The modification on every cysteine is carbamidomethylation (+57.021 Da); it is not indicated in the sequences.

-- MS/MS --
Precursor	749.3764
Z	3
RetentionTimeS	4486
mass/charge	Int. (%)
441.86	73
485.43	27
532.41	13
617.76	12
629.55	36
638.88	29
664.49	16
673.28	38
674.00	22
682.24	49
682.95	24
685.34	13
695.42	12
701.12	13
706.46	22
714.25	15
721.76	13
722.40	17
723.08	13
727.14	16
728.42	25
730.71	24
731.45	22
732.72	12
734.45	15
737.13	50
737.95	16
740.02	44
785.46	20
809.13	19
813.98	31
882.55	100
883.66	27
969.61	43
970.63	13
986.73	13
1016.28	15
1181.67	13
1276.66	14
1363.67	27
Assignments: 441.86 y8++; 485.43 y9++; 629.55 y5; 638.88 b11++; 673.28 b12-H2O++; 682.24 b12++; 727.14 y14-H2O++; 728.42 y6; 730.71 b13++; 785.46 y7; 809.13 b15++; 882.55 y8; 883.66 y8 M+1; 969.61 y9; 970.63 y9 M+1; 986.73 b18++; 1276.66 b11; 1363.67 b12
Best hit: VFNREEGDDTLSPGVNQLVR via the M+1 peak
Reliability: very likely
Close rivals: nothing close
Modified residues: none; Elemental formula: C95H153N29O34; Monoisotopic mass: 2244.1135 Da; Taxon: Staphylococcus aureus; Precursor neutral mass: 2245.107 Da (M+1 peak)

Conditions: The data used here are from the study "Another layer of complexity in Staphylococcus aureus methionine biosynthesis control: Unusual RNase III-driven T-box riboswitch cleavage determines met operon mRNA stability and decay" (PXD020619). This one is from Staphylococcus aureus subsp. aureus str. Newman. Sample details: strain: Newman; material: cells; medium: chemically defined medium without methionine; treatment: methionine addition after methionine deprivation; dose: 10 mM methionine; time: 60 min after methionine addition; method: Orbitrap Elite, label-free. Digested with trypsin. The method of fragmentation was CID. MS2 resolution: low (0.5 m/z tolerance).